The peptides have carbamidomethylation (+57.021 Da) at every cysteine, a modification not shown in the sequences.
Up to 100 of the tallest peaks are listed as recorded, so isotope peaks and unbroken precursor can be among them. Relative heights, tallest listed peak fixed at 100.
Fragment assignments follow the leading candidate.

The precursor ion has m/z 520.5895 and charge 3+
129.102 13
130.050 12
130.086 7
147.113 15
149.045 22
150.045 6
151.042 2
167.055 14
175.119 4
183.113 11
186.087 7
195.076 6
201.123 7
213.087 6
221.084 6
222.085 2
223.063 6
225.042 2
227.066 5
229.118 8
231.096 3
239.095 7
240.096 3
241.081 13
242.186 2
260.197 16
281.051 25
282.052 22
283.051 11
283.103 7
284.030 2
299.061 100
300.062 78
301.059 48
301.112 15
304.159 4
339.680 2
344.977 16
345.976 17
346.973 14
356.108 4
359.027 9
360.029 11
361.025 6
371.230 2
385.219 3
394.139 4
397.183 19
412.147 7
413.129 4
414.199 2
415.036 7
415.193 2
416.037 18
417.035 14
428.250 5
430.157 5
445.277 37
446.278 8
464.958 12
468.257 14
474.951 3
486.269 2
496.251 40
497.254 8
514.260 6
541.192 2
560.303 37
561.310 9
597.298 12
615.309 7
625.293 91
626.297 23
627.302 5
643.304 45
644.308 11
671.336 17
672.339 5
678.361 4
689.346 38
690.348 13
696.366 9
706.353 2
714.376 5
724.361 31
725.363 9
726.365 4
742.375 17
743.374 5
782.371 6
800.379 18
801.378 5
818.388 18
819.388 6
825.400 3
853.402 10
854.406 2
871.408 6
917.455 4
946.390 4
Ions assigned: y1 = 147.113, y2 = 260.197, y4 = 445.277, y5 = 560.303, y6 = 689.346, y7 = 818.388, y8 = 917.455, b3 = 415.193, b4 = 514.260, b5 = 643.304, b6 = 742.375, b7 = 871.408, y1-H2O = 129.102, y1-NH3 = 130.086, y2-H2O = 242.186, y3-NH3 = 371.230, y4-NH3 = 428.250, y6-H2O = 671.336, y7-H2O = 800.379, b2-H2O = 241.081, b3-H2O = 397.183, b4-H2O = 496.251, b5-H2O = 625.293, b6-H2O = 724.361, b7-H2O = 853.402, a2 = 231.096, a4 = 486.269, a5 = 615.309, a6 = 714.376, internal GQ = 186.087, internal VE-CO = 201.123, internal VE = 229.118, internal DGQ = 301.112, internal ERV = 385.219, internal DGQL = 414.199, internal EDGQ = 430.157, y4+i = 446.278, b4-H2O+i = 497.254, y5+i = 561.310, b5-H2O+i = 626.297, b5-H2O+2i = 627.302, b5+i = 644.308, y6-H2O+i = 672.339, y6+i = 690.348, b6-H2O+i = 725.363, b6-H2O+2i = 726.365, b6+i = 743.374, y7-H2O+i = 801.378, y7+i = 819.388, b7-H2O+i = 854.406
Candidates, best first:
  Q[Deamidated]ERVEVEEDGQLK - 99%
Modified residues: deamidation on Q1
Elemental formula: C64H106N18O27
Monoisotopic mass: 1558.7475 Da
Bonds covered: 9 of 12

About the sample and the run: Taxonomy: Homo sapiens. The fragments were produced by HCD.